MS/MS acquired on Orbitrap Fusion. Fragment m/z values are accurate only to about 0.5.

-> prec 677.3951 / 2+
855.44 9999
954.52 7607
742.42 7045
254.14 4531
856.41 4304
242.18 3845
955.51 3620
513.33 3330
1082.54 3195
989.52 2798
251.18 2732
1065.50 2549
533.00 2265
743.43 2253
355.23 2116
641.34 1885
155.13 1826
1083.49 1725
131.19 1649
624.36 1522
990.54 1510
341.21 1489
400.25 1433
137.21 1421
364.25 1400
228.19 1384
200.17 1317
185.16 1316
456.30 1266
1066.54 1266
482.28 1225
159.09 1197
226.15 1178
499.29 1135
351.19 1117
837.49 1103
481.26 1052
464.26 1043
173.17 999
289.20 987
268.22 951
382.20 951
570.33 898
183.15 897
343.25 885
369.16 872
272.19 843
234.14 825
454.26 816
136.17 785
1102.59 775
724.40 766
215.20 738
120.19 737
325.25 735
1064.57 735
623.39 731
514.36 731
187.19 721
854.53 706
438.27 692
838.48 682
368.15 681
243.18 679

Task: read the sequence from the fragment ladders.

For precursor m/z 677.3951 and charge 2+: neutral mass 1352.776 Da.

Series: y; read from: C-terminus; start: water plus a proton (19.018):
y 155.13: +136.11 = a gap, not read here
y 268.22: +113.09 = L/I
y 355.23: +87.01 = S
y 456.30: +101.07 = T
y 513.33: +57.03 = G
y 641.34: +128.01 = K/Q
y 742.42: +101.08 = T
y 855.44: +113.02 = L/I
y 954.52: +99.08 = V
y 1082.54: +128.02 = K/Q
Beyond the last y ion, up to the whole peptide (MH+): 271.24 = maybe D + R; order not shown

For the b series, read from the N-terminus and start from a proton (1.007):
b2 159.09: +158.08 = maybe A + S, or G + T; order not shown
b3 272.19: +113.10 = L/I
b4 400.25: +128.06 = K/Q
b5 499.29: +99.04 = V

Together the steps give {158.08}L(K/Q)VLT(K/Q)GTSL{136.11}, with each open stretch written as its mass. L is written for L/I.

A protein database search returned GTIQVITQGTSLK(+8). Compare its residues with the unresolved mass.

The gap of 158.08 is GT, calculated 158.069.
The gap of 136.11 is K(+8), calculated 136.109.
The peptide's calculated mass is 1352.775 Da.

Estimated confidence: 99%
Interpreted peaks: a2 (131.19); y1 (155.13); b2 (159.09); y2-NH3 (251.18); b3-H2O (254.14); y2 (268.22); b3 (272.19); y3 (355.23); b4-H2O (382.20); b4 (400.25); y4-H2O (438.27); y4 (456.30); b5-H2O (481.26); b5-NH3 (482.28); b5 (499.29); y5 (513.33); y5 iso1 (514.36); y6-H2O (623.39); y6-NH3 (624.36); y6 (641.34); y7-H2O (724.40); y7 (742.42); y7 iso1 (743.43); y8-H2O (837.49); y8 (855.44); y8 iso1 (856.41); y9 (954.52); y9 iso1 (955.51); y10-H2O (1064.57); y10 (1082.54); y10 iso1 (1083.49)